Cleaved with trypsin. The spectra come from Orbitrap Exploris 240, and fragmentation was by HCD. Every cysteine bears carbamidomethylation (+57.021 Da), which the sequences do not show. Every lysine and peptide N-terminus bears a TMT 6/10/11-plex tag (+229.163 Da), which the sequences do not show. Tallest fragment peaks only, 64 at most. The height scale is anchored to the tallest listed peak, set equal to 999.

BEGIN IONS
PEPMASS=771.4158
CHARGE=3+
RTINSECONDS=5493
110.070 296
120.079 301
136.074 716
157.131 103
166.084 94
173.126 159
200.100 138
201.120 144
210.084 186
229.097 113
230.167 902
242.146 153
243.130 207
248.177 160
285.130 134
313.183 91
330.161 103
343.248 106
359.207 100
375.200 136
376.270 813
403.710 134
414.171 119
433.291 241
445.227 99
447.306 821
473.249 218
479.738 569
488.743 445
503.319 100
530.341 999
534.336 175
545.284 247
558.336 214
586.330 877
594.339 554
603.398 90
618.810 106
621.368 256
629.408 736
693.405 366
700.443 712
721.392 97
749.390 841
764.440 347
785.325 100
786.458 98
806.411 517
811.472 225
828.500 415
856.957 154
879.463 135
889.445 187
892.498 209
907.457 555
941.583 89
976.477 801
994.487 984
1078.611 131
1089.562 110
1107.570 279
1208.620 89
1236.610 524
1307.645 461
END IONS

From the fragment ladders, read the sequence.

With a charge of 3+, the precursor at m/z 771.4158 amounts to 2311.226 Da as a neutral molecule.

Start at 19.018 (water plus a proton) and follow the y series from the C-terminus:
y1 376.270: +357.252 = K(+229.16)
y2 447.306: +71.036 = A
y3 594.339: +147.033 = M(+15.99)
y4 693.405: +99.066 = V
y5 764.440: +71.035 = A
y6 892.498: +128.058 = Q
What remains between the final y ion and the whole peptide (MH+)? 1419.73 = residues left unassigned

b series, N-terminal residue first, counted from a proton (1.007):
b1 359.207: +358.200 = E with the terminal +229.16
b2 473.249: +114.042 = N
b3 586.330: +113.081 = L/I
b4 749.390: +163.060 = Y
b5 806.411: +57.021 = G
b6 907.457: +101.046 = T
b7 994.487: +87.030 = S
b8 1107.570: +113.083 = L/I
b9 1236.610: +129.040 = E
b10 1307.645: +71.035 = A

b 1307.645 plus y 892.498 differs from the neutral mass plus two protons by 113.10 = L/I

The matched peptide is ENLYGTSLEAIQAVM(ox)AK, calculated mass 2311.250 Da. The steps do not tell L from I, so the letters chosen there are not shown by the ladders.

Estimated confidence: confident, 99%
Assignments:
| m/z | ion |
|---|---|
| 530.341 | y3-CH4SO |
| 994.487 | b7 |
| 230.167 | whole tag |
| 586.330 | b3 |
| 749.390 | b4 |
| 447.306 | y2 |
| 376.270 | y1 |
| 976.477 | b7-H2O |
| 629.408 | y4-CH4SO |
| 136.074 | imm(Y) |
| 700.443 | y5-CH4SO |
| 907.457 | b6 |
| 594.339 | y3 |
| 1236.610 | b9 |
| 806.411 | b5 |
| 1307.645 | b10 |
| 828.500 | y6-CH4SO |
| 693.405 | y4 |
| 764.440 | y5 |
| 1107.570 | b8 |
| 473.249 | b2 |
| 558.336 | a3 |
| 892.498 | y6 |
| 243.130 | int. LE |
| 889.445 | b6-H2O |
| 173.126 | int. SL-CO |
| 242.146 | int. IQ |
| 201.120 | int. SL |
| 200.100 | int. QA |
| 879.463 | a6 |
| 1089.562 | b8-H2O |
| 330.161 | int. SLE |
| 359.207 | b1 |
| 721.392 | a4 |
| 313.183 | int. AIQ |
| 941.583 | y7-CH4SO |
| 1208.620 | a9 |